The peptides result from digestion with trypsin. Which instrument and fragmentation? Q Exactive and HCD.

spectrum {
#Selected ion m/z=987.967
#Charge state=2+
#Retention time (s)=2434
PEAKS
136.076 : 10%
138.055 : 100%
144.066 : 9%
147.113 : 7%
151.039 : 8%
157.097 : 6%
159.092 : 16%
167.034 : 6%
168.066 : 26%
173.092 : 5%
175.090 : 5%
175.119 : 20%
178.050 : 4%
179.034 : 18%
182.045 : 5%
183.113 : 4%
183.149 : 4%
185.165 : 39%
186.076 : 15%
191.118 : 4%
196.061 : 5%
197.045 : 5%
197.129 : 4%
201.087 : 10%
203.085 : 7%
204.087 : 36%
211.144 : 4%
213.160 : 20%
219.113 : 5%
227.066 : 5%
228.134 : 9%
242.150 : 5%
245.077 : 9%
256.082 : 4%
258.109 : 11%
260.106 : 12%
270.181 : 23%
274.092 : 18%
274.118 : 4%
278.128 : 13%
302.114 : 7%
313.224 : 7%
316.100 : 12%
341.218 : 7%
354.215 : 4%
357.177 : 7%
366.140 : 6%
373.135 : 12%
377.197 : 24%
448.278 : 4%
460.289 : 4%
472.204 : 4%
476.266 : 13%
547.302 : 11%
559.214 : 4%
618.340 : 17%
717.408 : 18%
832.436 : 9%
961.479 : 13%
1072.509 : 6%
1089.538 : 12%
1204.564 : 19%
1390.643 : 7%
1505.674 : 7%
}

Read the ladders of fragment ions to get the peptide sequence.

Precursor record: m/z 987.967 | charge 2+ | neutral mass 1973.919 Da.

Beginning at water plus a proton (19.018), read the y ions from the C-terminus:
y1 175.119: +156.101 = R
y2 278.128: +103.009 = C
y3 377.197: +99.069 = V
y4 476.266: +99.069 = V
y5 547.302: +71.036 = A
y6 618.340: +71.038 = A
y7 717.408: +99.068 = V
y8 832.436: +115.028 = D
y9 961.479: +129.043 = E
y10 1089.538: +128.059 = Q
y11 1204.564: +115.026 = D
y12 1390.643: +186.079 = W
y13 1505.674: +115.031 = D
Going from the last y ion to the whole peptide (MH+): 469.25 = residues not identified by this step

b ladder (N-terminus first), start = proton (1.007):
b2 213.160: +212.153 = a gap (could be L/I + V, in either order)
b3 270.181: +57.021 = G
b4 341.218: +71.037 = A

Joining the ladders at b 341.218 and y 1505.674: 129.04 = E

That gives [212.153 Da]GAEDWDQEDVAAVVCR; these steps do not settle the rest.

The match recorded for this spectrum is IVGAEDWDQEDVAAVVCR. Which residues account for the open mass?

IV accounts for the 212.153 gap (calc. 212.152).
Its calculated mass is 1973.915 Da, and the precursor gives 1973.919.

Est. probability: 0.99
Peak annotations: immonium W 159.092 | y1 175.119 | a2 185.165 | b2 213.160 | VGA internal 228.134 | VAA internal 242.150 | GAE internal 258.109 | b3 270.181 | y2 278.128 | a4 313.224 | b4 341.218 | VGAE internal 357.177 | DQE internal 373.135 | y3 377.197 | QEDV internal 472.204 | y4 476.266 | y5 547.302 | WDQE internal 559.214 | y6 618.340 | y7 717.408 | y8 832.436 | y9 961.479 | y10-NH3 1072.509 | y10 1089.538 | y11 1204.564 | y12 1390.643 | y13 1505.674